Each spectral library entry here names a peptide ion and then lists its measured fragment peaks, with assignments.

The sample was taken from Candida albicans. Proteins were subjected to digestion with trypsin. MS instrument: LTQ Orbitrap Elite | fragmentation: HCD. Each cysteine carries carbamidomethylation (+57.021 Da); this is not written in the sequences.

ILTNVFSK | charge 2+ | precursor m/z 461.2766
101.072 -- 31.2
104.054 -- 45.8
105.067 -- 14.0
110.072 -- 25.2
116.072 -- 45.8
118.087 -- 31.9
120.082 -- 100.0 <imm. F>
129.103 -- 72.4 <y1-18>
130.087 -- 24.9 <y1-17>
131.082 -- 15.5
133.087 -- 10.9
136.077 -- 45.6
143.082 -- 29.8
143.119 -- 29.6
146.065 -- 10.4
147.114 -- 40.9 <y1>
159.077 -- 56.2
159.092 -- 12.2
161.093 -- 36.5
171.078 -- 12.0
171.114 -- 30.3
175.120 -- 18.7
181.098 -- 48.8
183.114 -- 21.4
183.150 -- 12.1
185.093 -- 10.8
187.145 -- 27.2
189.088 -- 20.3
191.085 -- 10.3
197.130 -- 15.5
199.109 -- 50.6
199.182 -- 87.8 <a2>
215.141 -- 16.0
216.100 -- 84.7
216.134 -- 22.1 <y2-18>
219.081 -- 10.8
227.177 -- 16.0 <b2>
228.136 -- 28.9
229.119 -- 23.7
233.167 -- 21.4
234.146 -- 32.6 <y2>
248.162 -- 25.5
253.118 -- 11.7
258.146 -- 13.9
261.160 -- 17.2
262.120 -- 26.1
269.115 -- 11.0
312.139 -- 18.3
315.169 -- 40.3 <int TNV>
316.148 -- 16.7
329.186 -- 10.4 <int LTN>
330.150 -- 11.2
350.174 -- 17.1
359.030 -- 10.5
375.204 -- 30.2
381.216 -- 42.4 <y3>
399.172 -- 12.4
475.288 -- 16.7
480.286 -- 12.9 <y4>
594.332 -- 10.5 <y5>
622.359 -- 46.6
695.377 -- 58.9 <y6>
735.444 -- 16.5
808.463 -- 23.1 <y7>
How sure: almost certain

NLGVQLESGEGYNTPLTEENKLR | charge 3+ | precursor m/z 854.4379
101.072 -- 17.8 <imm. Q>
102.056 -- 10.8 <imm. E>
110.072 -- 68.1
120.082 -- 37.1
129.103 -- 30.0 <int GV-28>
130.088 -- 8.6
136.077 -- 48.7 <imm. Y>
147.114 -- 16.3
155.120 -- 11.9
157.099 -- 8.7 <int GV>
169.135 -- 14.3
173.130 -- 8.5
175.120 -- 34.8 <y1>
183.114 -- 19.0
197.130 -- 13.9
200.141 -- 80.4 <a2>
201.125 -- 9.4
211.109 -- 12.0 <b2-17>
214.157 -- 9.0
216.100 -- 8.3 <int NT>
228.136 -- 100.0 <b2>
254.151 -- 12.4
266.126 -- 11.1
285.158 -- 73.1 <b3>
288.204 -- 12.7 <y2>
384.229 -- 15.6 <b4>
427.250 -- 9.4
455.246 -- 9.3
525.292 -- 21.8
530.347 -- 9.2 <y4>
550.312 -- 19.6 <y9^2>
638.380 -- 12.2
659.392 -- 9.1 <y5>
684.306 -- 10.0
696.867 -- 27.0
751.462 -- 14.5
770.401 -- 14.1
788.432 -- 15.0 <y6>
828.494 -- 13.3
838.440 -- 14.3
846.942 -- 16.7
856.441 -- 49.6
861.432 -- 10.3
889.480 -- 24.3 <y7>
904.453 -- 14.1 <y16^2>
968.973 -- 12.3 <y17^2>
969.471 -- 17.1 <y17^2 isotope>
1025.516 -- 11.6 <y18^2>
1026.596 -- 16.4
1040.004 -- 11.7
1040.525 -- 10.1
1065.461 -- 9.8
1072.523 -- 10.7
1081.041 -- 18.8 <y19-17^2>
1082.564 -- 10.1
1089.543 -- 14.5 <y19^2>
1099.618 -- 81.5 <y9>
1141.614 -- 23.6
1167.597 -- 14.7 <y21^2>
1200.672 -- 15.9 <y10>
1255.665 -- 34.5
1314.717 -- 18.4 <y11>
1375.698 -- 9.1
1534.783 -- 10.0 <y13>
How sure: almost certain

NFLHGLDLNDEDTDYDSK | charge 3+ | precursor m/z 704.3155
102.056 -- 10.9 <imm. E>
110.072 -- 16.7 <imm. H>
120.082 -- 26.5 <imm. F>
129.103 -- 100.0 <y1-18>
130.087 -- 4.3 <y1-17>
136.077 -- 28.5 <imm. Y>
147.114 -- 10.3 <y1>
175.120 -- 8.7
183.114 -- 10.9
200.141 -- 29.4
201.125 -- 23.9 <int LD-28>
216.135 -- 5.8 <y2-18>
217.082 -- 10.8 <int DT>
228.135 -- 4.9 <int LN>
229.119 -- 8.0 <int LD>
230.078 -- 7.6 <int ND>
234.125 -- 20.6 <a2>
234.147 -- 35.8 <y2>
245.077 -- 6.4 <int DE>
251.152 -- 4.9 <int LH>
262.120 -- 9.8 <b2>
277.120 -- 6.9
279.099 -- 8.8 <int DY>
279.136 -- 13.3
296.199 -- 7.3
304.167 -- 5.8
314.209 -- 6.7
329.200 -- 5.0
332.111 -- 4.8 <int DTD>
347.209 -- 10.3 <a3>
349.174 -- 14.8 <y3>
375.209 -- 4.2 <b3>
393.226 -- 4.8
423.201 -- 11.0 <int HGLD>
464.264 -- 10.9
512.238 -- 19.9 <y4>
513.248 -- 6.3
536.290 -- 5.2
569.289 -- 6.2 <b5>
577.354 -- 6.4
627.265 -- 14.5 <y5>
637.293 -- 5.4
638.303 -- 7.3
669.372 -- 6.2
682.372 -- 7.5 <b6>
691.392 -- 17.2
728.313 -- 19.9 <y6>
751.387 -- 5.4
780.373 -- 7.9 <b7-17>
797.399 -- 31.3 <b7>
804.477 -- 15.3
825.328 -- 5.7 <y7-18>
843.341 -- 29.5 <y7>
855.474 -- 7.4
898.462 -- 4.4
910.483 -- 12.9 <b8>
933.522 -- 20.4
954.378 -- 5.0 <y8-18>
972.385 -- 10.0 <y8>
1024.527 -- 4.4 <b9>
1062.564 -- 26.6
1087.408 -- 9.4 <y9>
1139.563 -- 4.0 <b10>
1209.634 -- 50.9
How sure: almost certain

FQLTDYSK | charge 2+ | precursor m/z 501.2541
101.072 -- 3.1 <imm. Q>
102.056 -- 3.3
103.055 -- 3.6
110.072 -- 11.0
120.082 -- 100.0 <imm. F>
129.103 -- 24.2 <y1-18>
130.087 -- 10.5 <y1-17>
133.044 -- 3.2
136.077 -- 49.4 <imm. Y>
143.119 -- 4.3
147.077 -- 3.1
147.114 -- 20.3 <y1>
155.082 -- 2.7
157.135 -- 4.3
159.077 -- 2.7
165.103 -- 25.6
171.114 -- 3.9
175.120 -- 7.2
178.087 -- 6.2
183.150 -- 9.3
185.130 -- 4.8
197.130 -- 4.4 <int LT-18>
199.182 -- 8.8
201.125 -- 3.6
211.145 -- 5.6
215.140 -- 4.0 <int LT>
216.136 -- 4.3 <y2-18>
217.082 -- 3.3 <int TD>
223.109 -- 47.8 <int YS-28>
227.141 -- 3.1
227.176 -- 5.8
234.146 -- 13.8 <y2>
240.136 -- 5.5
242.082 -- 4.3
242.151 -- 3.1 <int QL>
249.162 -- 3.1
251.104 -- 8.1 <int YS>
258.147 -- 10.2
259.109 -- 5.5 <b2-17>
260.198 -- 3.9
276.136 -- 9.5 <b2>
276.159 -- 6.9
284.199 -- 5.3
307.145 -- 14.2 <y5^2>
308.122 -- 4.1
312.158 -- 2.8
330.173 -- 5.2
397.211 -- 9.5 <y3>
428.264 -- 2.8
444.740 -- 6.2
470.208 -- 7.6
512.237 -- 5.4 <y4>
536.287 -- 3.4
583.294 -- 3.6
613.286 -- 9.4 <y5>
678.335 -- 3.2
720.408 -- 4.7
726.370 -- 13.2 <y6>
744.469 -- 2.7
751.439 -- 4.0
753.401 -- 8.9
791.418 -- 4.2
822.476 -- 3.1
837.404 -- 6.3 <y7-17>
How sure: almost certain